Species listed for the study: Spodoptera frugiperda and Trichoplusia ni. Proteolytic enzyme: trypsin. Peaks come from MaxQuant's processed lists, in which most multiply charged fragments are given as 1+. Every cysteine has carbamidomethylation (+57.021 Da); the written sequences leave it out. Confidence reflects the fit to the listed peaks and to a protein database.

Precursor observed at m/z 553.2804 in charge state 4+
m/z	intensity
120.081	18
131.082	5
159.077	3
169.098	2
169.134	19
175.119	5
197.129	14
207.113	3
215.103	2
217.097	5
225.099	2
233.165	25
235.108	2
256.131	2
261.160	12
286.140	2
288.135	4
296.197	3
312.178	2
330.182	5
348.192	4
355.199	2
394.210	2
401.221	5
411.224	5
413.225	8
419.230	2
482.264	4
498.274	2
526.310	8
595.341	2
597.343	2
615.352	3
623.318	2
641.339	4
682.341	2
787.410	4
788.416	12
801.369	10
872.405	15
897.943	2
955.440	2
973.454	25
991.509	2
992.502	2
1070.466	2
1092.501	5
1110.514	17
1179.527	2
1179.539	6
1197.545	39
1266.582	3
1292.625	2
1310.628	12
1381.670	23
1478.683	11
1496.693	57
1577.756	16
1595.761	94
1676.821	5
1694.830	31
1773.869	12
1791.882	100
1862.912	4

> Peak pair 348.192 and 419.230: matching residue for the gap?
A difference of 71.038 is observed; it matches alanine (A), residue mass 71.037.

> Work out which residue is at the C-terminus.
Residue: arginine (R).

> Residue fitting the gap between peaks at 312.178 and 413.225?
The gap equals 101.047 and corresponds to threonine (T), which has a residue mass of 101.048.

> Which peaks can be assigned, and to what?
| m/z | ion |
|---|---|
| 175.119 | y(1) |
| 312.178 | y(2) |
| 413.225 | y(3) |
| 526.310 | y(4) |
| 641.339 | y(5) |
| 801.369 | y(6) |
| 872.405 | y(7) |
| 973.454 | y(8) |
| 1110.514 | y(9) |
| 1197.545 | y(10) |
| 1310.628 | y(11) |
| 1381.670 | y(12) |
| 1496.693 | y(13) |
| 1595.761 | y(14) |
| 1694.830 | y(15) |
| 1791.882 | y(16) |
| 1862.912 | y(17) |
| 261.160 | b(2) |
| 348.192 | b(3) |
| 419.230 | b(4) |
| 615.352 | b(6) |
| 955.440 | y(8)-H2O |
| 1092.501 | y(9)-H2O |
| 1179.527 | y(10)-H2O |
| 1292.625 | y(11)-H2O |
| 1478.683 | y(13)-H2O |
| 1577.756 | y(14)-H2O |
| 1676.821 | y(15)-H2O |
| 1773.869 | y(16)-H2O |
| 330.182 | b(3)-H2O |
| 401.221 | b(4)-H2O |
| 498.274 | b(5)-H2O |
| 597.343 | b(6)-H2O |
| 233.165 | a(2) |
| 131.082 | int(SA-CO) |
| 159.077 | int(SA) |
| 169.098 | int(AP) |
| 169.134 | int(PV-CO) |
| 197.129 | int(PV) |
| 207.113 | int(FS-CO) |
| 215.103 | int(VD) |
| 217.097 | int(FS-H2O) |
| 225.099 | int(SH) |
| 235.108 | int(FS) |
| 256.131 | int(SAP) |
| 286.140 | int(VDA) |
| 296.197 | int(PVV) |
| 355.199 | int(SAPV) |
| 411.224 | int(PVVD) |
| 482.264 | int(PVVDA) |
| 595.341 | int(PVVDAI) |
| 120.081 | immonium F |

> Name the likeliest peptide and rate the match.
- IFSAPVVDAISHTACDITHR (prob. 99%)

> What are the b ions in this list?
b2, b3, b4 and b6.

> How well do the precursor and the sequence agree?
Using the theoretical m/z of 553.2810, one obtains an error of -1.1 ppm.

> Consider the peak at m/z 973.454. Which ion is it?
Peak at m/z 973.454, assigned y(8): the last 8 residues (TACDITHR), charge 1+.